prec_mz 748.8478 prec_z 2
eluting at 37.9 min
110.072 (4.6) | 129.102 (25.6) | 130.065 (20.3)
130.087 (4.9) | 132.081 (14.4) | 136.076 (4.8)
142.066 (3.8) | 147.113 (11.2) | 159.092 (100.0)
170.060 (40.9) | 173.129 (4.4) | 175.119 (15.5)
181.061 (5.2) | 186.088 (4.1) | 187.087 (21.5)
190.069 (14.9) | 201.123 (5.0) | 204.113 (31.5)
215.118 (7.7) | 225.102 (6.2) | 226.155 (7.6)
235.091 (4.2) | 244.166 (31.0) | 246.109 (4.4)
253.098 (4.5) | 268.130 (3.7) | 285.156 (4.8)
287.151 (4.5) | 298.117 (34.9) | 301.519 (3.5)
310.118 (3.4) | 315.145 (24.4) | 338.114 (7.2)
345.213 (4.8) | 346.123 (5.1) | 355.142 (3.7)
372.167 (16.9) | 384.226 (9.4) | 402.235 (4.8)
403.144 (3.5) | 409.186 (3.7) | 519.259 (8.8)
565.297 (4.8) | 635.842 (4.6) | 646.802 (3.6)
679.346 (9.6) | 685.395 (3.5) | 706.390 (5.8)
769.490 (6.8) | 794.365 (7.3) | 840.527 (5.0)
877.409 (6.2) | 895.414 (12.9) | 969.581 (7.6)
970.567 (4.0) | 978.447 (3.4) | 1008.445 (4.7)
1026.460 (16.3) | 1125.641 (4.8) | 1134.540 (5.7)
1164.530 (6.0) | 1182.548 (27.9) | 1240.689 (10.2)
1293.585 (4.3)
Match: WQGVMTDNYGTPK (prob. 99%)
Precursor mass error: +3.0 ppm; Matched intensity: 56%; Bonds covered: 11 of 12; Taxon: Streptomyces peucetius; Neutral mass: 1495.681 Da; Order not fixed by the main ion series: W1-Q2
Peak labels:
110.072 (4.6) (unknown) | 129.102 (25.6) (y1-H2O) | 130.065 (20.3) (unknown)
130.087 (4.9) (y1-NH3) | 132.081 (14.4) (unknown) | 136.076 (4.8) (Y immonium)
142.066 (3.8) (unknown) | 147.113 (11.2) (y1) | 159.092 (100.0) (W immonium)
170.060 (40.9) (unknown) | 173.129 (4.4) (unknown) | 175.119 (15.5) (unknown)
181.061 (5.2) (unknown) | 186.088 (4.1) (internal-QG) | 187.087 (21.5) (unknown)
190.069 (14.9) (unknown) | 201.123 (5.0) (unknown) | 204.113 (31.5) (unknown)
215.118 (7.7) (unknown) | 225.102 (6.2) (unknown) | 226.155 (7.6) (y2-H2O)
235.091 (4.2) (unknown) | 244.166 (31.0) (y2) | 246.109 (4.4) (unknown)
253.098 (4.5) (unknown) | 268.130 (3.7) (unknown) | 285.156 (4.8) (internal-QGV)
287.151 (4.5) (a2) | 298.117 (34.9) (b2-NH3) | 301.519 (3.5) (unknown)
310.118 (3.4) (unknown) | 315.145 (24.4) (b2) | 338.114 (7.2) (unknown)
345.213 (4.8) (y3) | 346.123 (5.1) (unknown) | 355.142 (3.7) (b3-NH3)
372.167 (16.9) (b3) | 384.226 (9.4) (y4-H2O) | 402.235 (4.8) (y4)
403.144 (3.5) (unknown) | 409.186 (3.7) (unknown) | 519.259 (8.8) (unknown)
565.297 (4.8) (y5) | 635.842 (4.6) (unknown) | 646.802 (3.6) (y12-H2O(2+))
679.346 (9.6) (y6) | 685.395 (3.5) (unknown) | 706.390 (5.8) (unknown)
769.490 (6.8) (unknown) | 794.365 (7.3) (y7) | 840.527 (5.0) (unknown)
877.409 (6.2) (y8-H2O) | 895.414 (12.9) (y8) | 969.581 (7.6) (unknown)
970.567 (4.0) (unknown) | 978.447 (3.4) (unknown) | 1008.445 (4.7) (y9-H2O)
1026.460 (16.3) (y9) | 1125.641 (4.8) (unknown) | 1134.540 (5.7) (unknown)
1164.530 (6.0) (y11-H2O) | 1182.548 (27.9) (y11) | 1240.689 (10.2) (unknown)
1293.585 (4.3) (y12-NH3)

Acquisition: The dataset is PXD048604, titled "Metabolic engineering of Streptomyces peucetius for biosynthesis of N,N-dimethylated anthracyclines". The sample comes from Streptomyces peucetius subsp. caesius. The digestion used trypsin. Setup: Q Exactive HF, HCD.